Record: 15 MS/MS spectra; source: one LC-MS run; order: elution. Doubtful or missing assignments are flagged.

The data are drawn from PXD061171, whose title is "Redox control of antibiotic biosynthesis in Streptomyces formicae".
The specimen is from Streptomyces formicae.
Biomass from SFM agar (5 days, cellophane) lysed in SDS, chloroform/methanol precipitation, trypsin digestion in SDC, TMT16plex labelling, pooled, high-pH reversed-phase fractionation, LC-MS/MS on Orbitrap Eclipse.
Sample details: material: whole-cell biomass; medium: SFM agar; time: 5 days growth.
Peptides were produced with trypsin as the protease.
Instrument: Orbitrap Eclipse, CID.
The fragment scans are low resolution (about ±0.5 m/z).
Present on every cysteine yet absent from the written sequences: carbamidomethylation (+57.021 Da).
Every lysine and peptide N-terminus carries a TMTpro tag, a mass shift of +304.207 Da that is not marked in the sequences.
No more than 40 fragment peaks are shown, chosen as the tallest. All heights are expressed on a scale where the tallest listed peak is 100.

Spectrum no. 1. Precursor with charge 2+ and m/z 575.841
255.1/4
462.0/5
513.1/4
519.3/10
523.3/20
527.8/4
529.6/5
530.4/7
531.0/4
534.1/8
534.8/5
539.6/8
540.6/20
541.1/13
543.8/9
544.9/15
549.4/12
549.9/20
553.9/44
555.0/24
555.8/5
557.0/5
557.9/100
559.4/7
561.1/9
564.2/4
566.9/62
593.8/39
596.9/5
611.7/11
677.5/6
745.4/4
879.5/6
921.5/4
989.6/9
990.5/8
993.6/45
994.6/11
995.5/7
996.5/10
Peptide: TAEATVVR (0.25) / TTAVTTPR (0.25)
Different peptides fit this precursor.
Measured neutral mass: 1149.667 Da
Identified fragments, assuming the first: precursor-H2O++ 566.9, b4 677.5, y7 745.4

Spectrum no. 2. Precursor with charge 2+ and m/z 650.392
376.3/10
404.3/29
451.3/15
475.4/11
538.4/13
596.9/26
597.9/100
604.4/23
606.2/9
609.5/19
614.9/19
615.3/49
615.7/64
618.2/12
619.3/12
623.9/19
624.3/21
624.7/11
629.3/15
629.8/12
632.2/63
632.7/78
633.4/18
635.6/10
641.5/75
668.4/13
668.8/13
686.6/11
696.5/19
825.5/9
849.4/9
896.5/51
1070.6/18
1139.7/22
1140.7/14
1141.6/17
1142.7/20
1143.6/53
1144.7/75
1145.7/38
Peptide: VAESASK (0.99)
Formula: C44[13C]14H100N10[15N]4O18; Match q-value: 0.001; Protein match: 4-aminobutyraldehyde dehydrogenase (KY5_5811, A0A291QGJ3); Residues: 237-243; Measured neutral mass: 1298.769 Da
Identified fragments: a1 376.3, b1 404.3, y1 451.3, b2 475.4, y2 538.4, b3 604.4, y3 609.5, precursor-H2O++ 641.5, y4 696.5, y5 825.5, b6 849.4, y6 896.5

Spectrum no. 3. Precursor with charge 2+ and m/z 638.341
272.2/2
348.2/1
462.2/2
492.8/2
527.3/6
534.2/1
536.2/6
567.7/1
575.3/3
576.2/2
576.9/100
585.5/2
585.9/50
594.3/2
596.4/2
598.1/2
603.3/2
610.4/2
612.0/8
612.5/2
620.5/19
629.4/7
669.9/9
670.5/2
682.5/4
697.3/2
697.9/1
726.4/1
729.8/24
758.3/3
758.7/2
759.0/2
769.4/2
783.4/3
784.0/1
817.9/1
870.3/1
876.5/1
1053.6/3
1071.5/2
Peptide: TYISTGGSVS (0.85)
Formula: C49[13C]7H91N11[15N]2O20; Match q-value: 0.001; Protein match: Htaa domain-containing protein (KY5_2268c, A0A291Q6Z4); Residues: 280-289; Measured neutral mass: 1274.667 Da
Identified fragments: precursor-H2O++ 629.4, b3 682.5, b8-H2O 1053.6, b8 1071.5

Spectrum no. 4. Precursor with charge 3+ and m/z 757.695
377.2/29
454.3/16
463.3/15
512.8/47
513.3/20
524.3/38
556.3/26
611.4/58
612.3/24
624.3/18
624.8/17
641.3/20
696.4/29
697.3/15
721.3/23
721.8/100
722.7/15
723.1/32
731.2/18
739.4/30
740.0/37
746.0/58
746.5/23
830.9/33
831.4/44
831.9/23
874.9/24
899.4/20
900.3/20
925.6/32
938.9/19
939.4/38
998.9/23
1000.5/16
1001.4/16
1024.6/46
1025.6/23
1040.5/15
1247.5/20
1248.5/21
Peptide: YVETQVSCTCGASFTTR (0.99)
Formula: C89[13C]7H152N24[15N]2O33S2; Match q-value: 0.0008; Protein match: Large ribosomal subunit protein bL31 (rpmE, A0ABY3WIP3); Residues: 9-25; Measured neutral mass: 2270.063 Da
Identified fragments: y3 377.2, b5++ 463.3, b6++ 512.8, y4 524.3, b7++ 556.3, y5 611.4, y5 isotope 612.3, y11++ 624.3, b3 696.4, b3 isotope 697.3, y7-H2O 721.3, y7 739.4, b12++ 831.4, b13++ 874.9, y8 899.4, b5 925.6, b14-H2O++ 938.9, b15++ 998.9, y9 1000.5, b6 1024.6, b6 isotope 1025.6, y11 1247.5

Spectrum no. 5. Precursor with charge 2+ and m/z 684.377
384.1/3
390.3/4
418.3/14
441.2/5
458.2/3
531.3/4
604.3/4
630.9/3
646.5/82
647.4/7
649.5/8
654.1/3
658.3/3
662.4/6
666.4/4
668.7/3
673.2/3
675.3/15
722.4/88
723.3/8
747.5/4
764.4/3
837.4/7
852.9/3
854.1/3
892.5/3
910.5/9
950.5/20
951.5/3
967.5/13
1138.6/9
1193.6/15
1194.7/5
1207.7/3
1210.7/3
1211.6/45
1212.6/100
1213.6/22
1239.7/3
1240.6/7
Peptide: LLDTYGPER (0.99)
Formula: C55[13C]7H99N13[15N]2O19; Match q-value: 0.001; Protein match: Monooxygenase (KY5_6676, A0A291QJQ1); Residues: 337-345; Measured neutral mass: 1366.739 Da
Identified fragments: y3-NH3 384.1, a1 390.3, b1 418.3, y4-NH3 441.2, y4 458.2, b2 531.3, y5-NH3 604.3, b3 646.5, b3 isotope 647.4, precursor-H2O++ 675.3, y6 722.4, y6 isotope 723.3, b4 747.5, y7 837.4, b5-H2O 892.5, b5 910.5, y8 950.5, y8 isotope 951.5, b6 967.5, b8 1193.6, b8 isotope 1194.7

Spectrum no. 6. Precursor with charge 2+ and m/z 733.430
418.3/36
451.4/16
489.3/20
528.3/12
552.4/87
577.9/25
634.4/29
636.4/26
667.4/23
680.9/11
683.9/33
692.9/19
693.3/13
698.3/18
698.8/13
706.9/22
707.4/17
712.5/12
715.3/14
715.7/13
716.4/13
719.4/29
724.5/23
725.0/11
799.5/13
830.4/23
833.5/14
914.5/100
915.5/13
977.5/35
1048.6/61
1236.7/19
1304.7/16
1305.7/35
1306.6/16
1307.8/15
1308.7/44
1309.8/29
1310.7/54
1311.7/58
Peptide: LAFYDTK (0.99)
Formula: C57[13C]14H110N10[15N]4O18; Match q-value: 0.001; Protein match: Lipoprotein (KY5_4690c, A0A291QDR2); Residues: 118-124; Measured neutral mass: 1464.845 Da
Identified fragments: b1 418.3, y1 451.4, b2 489.3, y2 552.4, b3 636.4, y3 667.4, precursor-H2O++ 724.5, b4 799.5, y4 830.4, b5 914.5, b5 isotope 915.5, y5 977.5, y6 1048.6

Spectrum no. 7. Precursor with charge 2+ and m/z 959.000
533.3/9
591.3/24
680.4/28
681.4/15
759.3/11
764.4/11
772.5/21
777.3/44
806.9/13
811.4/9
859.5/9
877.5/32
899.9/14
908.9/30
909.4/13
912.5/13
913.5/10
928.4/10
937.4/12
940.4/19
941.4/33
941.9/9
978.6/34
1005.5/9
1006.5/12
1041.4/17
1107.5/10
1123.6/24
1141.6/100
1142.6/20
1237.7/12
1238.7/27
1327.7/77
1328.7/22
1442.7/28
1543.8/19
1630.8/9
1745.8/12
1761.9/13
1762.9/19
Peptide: TEYLTPLDGFTEAR (0.70)
Measured neutral mass: 1915.985 Da
Identified fragments: y6 or b3-H2O 680.4, b4 811.4, y8 908.9, b5 912.5, y9 1005.5, b8 1237.7

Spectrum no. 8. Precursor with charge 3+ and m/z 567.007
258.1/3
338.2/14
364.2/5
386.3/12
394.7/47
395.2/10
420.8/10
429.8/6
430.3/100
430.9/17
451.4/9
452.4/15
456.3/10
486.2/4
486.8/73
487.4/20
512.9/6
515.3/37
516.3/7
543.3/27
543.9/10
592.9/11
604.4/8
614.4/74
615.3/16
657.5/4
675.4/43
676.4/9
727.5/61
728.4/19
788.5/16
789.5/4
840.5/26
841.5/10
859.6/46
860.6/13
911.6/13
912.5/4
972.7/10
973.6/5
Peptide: EALLQILVEPRN (0.90)
Formula: C70[13C]7H132N18[15N]2O22; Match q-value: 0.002; Protein match: ATP-dependent Clp protease ATP-binding subunit ClpX (clpX, A0A291Q880); Residues: 321-332; Measured neutral mass: 1697.999 Da
Identified fragments: y4++ 258.1, y6++ 364.2, y3 386.3, y7++ 420.8, b5++ 430.3, b6++ 486.8, y4 515.3, y4 isotope 516.3, b7++ 543.3, b8++ 592.9, y5 614.4, y5 isotope 615.3, b9++ 657.5, y6 727.5, y6 isotope 728.4, y7 840.5, y7 isotope 841.5, b5 859.6, b5 isotope 860.6, b6 972.7, b6 isotope 973.6

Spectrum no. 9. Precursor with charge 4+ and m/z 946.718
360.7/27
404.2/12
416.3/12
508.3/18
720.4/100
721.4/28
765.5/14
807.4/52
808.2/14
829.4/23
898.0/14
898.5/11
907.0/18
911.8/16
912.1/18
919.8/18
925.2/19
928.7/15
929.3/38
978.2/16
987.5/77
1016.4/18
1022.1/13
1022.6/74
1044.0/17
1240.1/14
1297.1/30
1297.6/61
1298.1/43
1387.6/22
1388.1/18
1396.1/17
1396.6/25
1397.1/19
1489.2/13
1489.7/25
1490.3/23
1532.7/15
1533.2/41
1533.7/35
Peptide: RVTGLPGQDGPFQDGAWEDFDPTWSPDGK (0.90)
Formula: C158[13C]14H249N39[15N]4O53; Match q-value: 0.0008; Protein match: TolB protein (KY5_0227c, A0A291Q171); Residues: 181-209; Measured neutral mass: 3782.843 Da
Identified fragments: y4++ 360.7, y5++ 404.2, b5++ 416.3, y2 508.3, y4 720.4, y4 isotope 721.4, b12++ 765.5, y5 807.4, b13++ 829.4, b15-NH3++ or b15-H2O++ 907.0, b6 928.7, y14++ 978.2, b17++ 1044.0, b20++ 1240.1, b21++ 1297.6, b23-NH3++ or b23-H2O++ 1387.6, b23++ 1396.6, b24++ 1489.7, b25++ 1533.2, y25++ 1533.7

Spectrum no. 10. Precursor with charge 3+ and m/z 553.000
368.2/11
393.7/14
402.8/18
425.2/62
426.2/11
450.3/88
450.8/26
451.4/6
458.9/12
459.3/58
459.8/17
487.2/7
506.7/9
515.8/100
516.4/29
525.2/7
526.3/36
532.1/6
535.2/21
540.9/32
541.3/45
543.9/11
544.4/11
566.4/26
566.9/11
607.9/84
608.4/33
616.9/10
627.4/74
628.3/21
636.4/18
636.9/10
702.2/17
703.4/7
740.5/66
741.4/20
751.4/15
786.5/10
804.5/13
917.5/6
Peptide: VAVETLITTGLVH (0.99)
Formula: C69[13C]7H130N16[15N]2O22; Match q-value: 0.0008; Protein match: S-adenosylmethionine synthase (metK, A0ABY3WMX8); Residues: 40-52; Measured neutral mass: 1655.978 Da
Identified fragments: y3 368.2, y4 425.2, y4 isotope 426.2, b6-H2O++ 450.3, b6++ 459.3, b7++ 515.8, y5 526.3, b8++ 566.4, b9-H2O++ 607.9, b9++ 616.9, y6 or y12++ 627.4, b10-H2O++ 636.4, b11++ 702.2, y7 740.5, y7 isotope 741.4, b12++ 751.4, b5-H2O 786.5, b5 804.5, b6 917.5

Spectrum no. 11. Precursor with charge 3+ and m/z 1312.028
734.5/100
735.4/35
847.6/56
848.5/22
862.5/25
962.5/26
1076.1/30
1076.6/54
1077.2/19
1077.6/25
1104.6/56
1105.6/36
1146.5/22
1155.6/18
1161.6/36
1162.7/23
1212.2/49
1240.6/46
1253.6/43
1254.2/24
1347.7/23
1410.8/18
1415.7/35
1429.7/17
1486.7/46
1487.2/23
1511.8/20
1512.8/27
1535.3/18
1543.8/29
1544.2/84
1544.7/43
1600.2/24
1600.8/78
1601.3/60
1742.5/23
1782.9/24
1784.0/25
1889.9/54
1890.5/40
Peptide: LEVSEIEGPPLTVTHEDGTLTVAYDDLPWK at M+1 (0.90)
Formula: C166[13C]14H280N36[15N]4O57; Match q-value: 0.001; Protein match: DUF4097 domain-containing protein (KY5_5408c, A0A291QFY3); Residues: 42-71; Measured neutral mass: 3933.062 Da (M+1 peak)
Identified fragments: y3 734.5, y3 isotope 735.4, y4 847.6, y4 isotope 848.5, b5 862.5, y5 962.5, b17++ 1076.1, y6 1077.6, b7 or b18++ 1104.6, b19++ 1155.6, b8 1161.6, b8 isotope 1162.7, y7 1240.6, b23++ 1347.7, y9 1410.8, y23++ 1415.7, b25++ 1486.7, y10 1511.8, b26++ 1544.2, b27++ 1600.2, y26++ 1601.3, y13 1782.9, y13 isotope 1784.0

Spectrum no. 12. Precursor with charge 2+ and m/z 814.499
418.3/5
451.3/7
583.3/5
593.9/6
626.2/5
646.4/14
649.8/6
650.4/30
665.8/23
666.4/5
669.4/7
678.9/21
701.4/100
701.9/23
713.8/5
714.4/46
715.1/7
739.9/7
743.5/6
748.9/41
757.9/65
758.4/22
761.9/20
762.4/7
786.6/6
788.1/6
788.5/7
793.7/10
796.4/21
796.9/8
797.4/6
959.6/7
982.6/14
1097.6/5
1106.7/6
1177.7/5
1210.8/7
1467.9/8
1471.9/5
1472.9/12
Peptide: LLDLAEFAK (0.90)
Formula: C64[13C]14H128N12[15N]4O20; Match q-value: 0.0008; Protein match: Uncharacterized protein (KY5_4213, A0A291QBZ8); Residues: 680-688; Measured neutral mass: 1626.983 Da
Identified fragments: b1 418.3, y1 451.3, b3 646.4, y3 669.4, b6 959.6, y6 982.6, y7 1097.6, b7 1106.7, b8 1177.7, y8 1210.8

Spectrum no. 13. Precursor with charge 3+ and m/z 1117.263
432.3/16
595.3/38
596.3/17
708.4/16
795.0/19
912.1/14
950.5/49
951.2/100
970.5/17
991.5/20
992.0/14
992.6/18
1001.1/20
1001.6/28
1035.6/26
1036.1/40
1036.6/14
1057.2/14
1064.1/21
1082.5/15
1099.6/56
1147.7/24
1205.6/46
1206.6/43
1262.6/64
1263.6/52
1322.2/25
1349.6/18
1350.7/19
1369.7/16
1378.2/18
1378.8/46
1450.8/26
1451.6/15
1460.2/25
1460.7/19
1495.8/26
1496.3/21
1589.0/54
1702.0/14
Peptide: IATGTGSVGVAQQLLQATSGPGDEVIYAWR (0.90)
Formula: C142[13C]7H238N38[15N]2O47; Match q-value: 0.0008; Protein match: Aromatic amino acid aminotransferase (pat, A0A291QBL9); Residues: 84-113; Measured neutral mass: 3348.767 Da
Identified fragments: y3 432.3, y4 595.3, y4 isotope 596.3, y5 708.4, b17++ 950.5, b8 991.5, b18++ 1001.6, b19-H2O++ 1035.6, b20-H2O++ 1064.1, b10 1147.7, y10 1205.6, y10 isotope 1206.6, y11 1262.6, y11 isotope 1263.6, y12 1349.6, y12 isotope 1350.7, b26++ 1378.2, y13 1450.8, y13 isotope 1451.6, b27++ 1460.2

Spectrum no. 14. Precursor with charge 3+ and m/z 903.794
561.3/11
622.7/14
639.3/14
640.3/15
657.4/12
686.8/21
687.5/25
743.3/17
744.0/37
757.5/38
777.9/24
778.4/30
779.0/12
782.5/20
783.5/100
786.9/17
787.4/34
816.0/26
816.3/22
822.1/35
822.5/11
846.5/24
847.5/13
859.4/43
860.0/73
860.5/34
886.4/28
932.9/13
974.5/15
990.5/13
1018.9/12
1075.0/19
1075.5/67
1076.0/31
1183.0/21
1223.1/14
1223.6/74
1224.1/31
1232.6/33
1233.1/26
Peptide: QTAGAISYFELSYAGDGINTVDL (0.60)
Measured neutral mass: 2708.360 Da
Identified fragments: y5 561.3, y6-NH3 657.4, b11++ 743.3, b12-H2O++ 777.9, b12++ 787.4, y8 or b6 846.5, b13-H2O++ 859.4, y9-NH3 886.4, y10 974.5, b16++ 990.5, b17++ 1018.9, b18++ 1075.5, b20++ 1183.0, b21++ 1232.6

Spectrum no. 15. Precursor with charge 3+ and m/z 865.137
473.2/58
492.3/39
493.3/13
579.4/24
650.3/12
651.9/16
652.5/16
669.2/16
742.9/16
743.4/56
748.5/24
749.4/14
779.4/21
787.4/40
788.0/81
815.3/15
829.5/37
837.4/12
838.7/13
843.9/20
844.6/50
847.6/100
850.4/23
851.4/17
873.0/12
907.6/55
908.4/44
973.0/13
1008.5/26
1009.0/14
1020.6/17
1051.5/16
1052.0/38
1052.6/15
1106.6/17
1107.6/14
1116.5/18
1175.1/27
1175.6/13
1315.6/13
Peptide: GSLDAPFNPVSLAIGAEASFVAR (0.90)
Formula: C111[13C]7H186N28[15N]2O35; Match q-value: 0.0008; Measured neutral mass: 2592.389 Da
Identified fragments: y4 492.3, y4 isotope 493.3, y5 579.4, y6 650.3, b10++ 651.9, b5 748.5, b5 isotope 749.4, y7 779.4, b13++ 787.4, b14++ 843.9, y8 850.4, y9 907.6, b17++ 973.0, y10 1020.6, b19++ 1052.0, b8 1106.6, b8 isotope 1107.6, b21++ 1175.1